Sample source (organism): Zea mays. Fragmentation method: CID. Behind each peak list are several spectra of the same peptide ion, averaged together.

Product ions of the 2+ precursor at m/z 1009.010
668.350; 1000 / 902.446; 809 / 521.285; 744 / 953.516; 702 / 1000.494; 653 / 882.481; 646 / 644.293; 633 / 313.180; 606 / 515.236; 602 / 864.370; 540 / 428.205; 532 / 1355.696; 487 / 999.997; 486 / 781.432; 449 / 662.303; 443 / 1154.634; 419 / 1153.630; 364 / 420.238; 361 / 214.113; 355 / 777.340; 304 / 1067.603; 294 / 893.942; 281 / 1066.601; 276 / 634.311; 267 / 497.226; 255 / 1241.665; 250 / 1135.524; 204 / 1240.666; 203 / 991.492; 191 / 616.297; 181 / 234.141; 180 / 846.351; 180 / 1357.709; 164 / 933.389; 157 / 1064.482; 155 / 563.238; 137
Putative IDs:
1. NVVDSFN[Deamidated]SSLATLFTSVSK (firm, 99%)
PTMs: deamidation on N7
Chemical formula: C89H141N21O32
Calculated mass: 2016.0052 Da
Cleavages seen: 15 of 18
Stretches of unproven order: N1-V2, S16-V17, S18-K19
Peak labels:
668.350; 1000 [y6] / 902.446; 809 [y17++] / 521.285; 744 [y5] / 953.516; 702 [y9] / 1000.494; 653 [precursor-NH3++] / 882.481; 646 [y8] / 644.293; 633 [b6-H2O] / 313.180; 606 [b3] / 515.236; 602 [b5] / 864.370; 540 [b8] / 428.205; 532 [b4] / 1355.696; 487 [y13] / 999.997; 486 [precursor-H2O++] / 781.432; 449 [y7] / 662.303; 443 [b6] / 1154.634; 419 [y11 iso1] / 1153.630; 364 [y11] / 420.238; 361 [y4] / 214.113; 355 [b2] / 777.340; 304 [b7] / 1067.603; 294 [y10 iso1] / 893.942; 281 [y17-NH3++] / 1066.601; 276 [y10] / 634.311; 267 [a6] / 497.226; 255 [b5-H2O] / 1241.665; 250 [y12 iso1] / 1135.524; 204 [b11] / 1240.666; 203 [y12] / 991.492; 191 [unknown] / 616.297; 181 [unknown] / 234.141; 180 [y2] / 846.351; 180 [b8-H2O] / 1357.709; 164 [unknown] / 933.389; 157 [b9-H2O] / 1064.482; 155 [b10] / 563.238; 137 [unknown]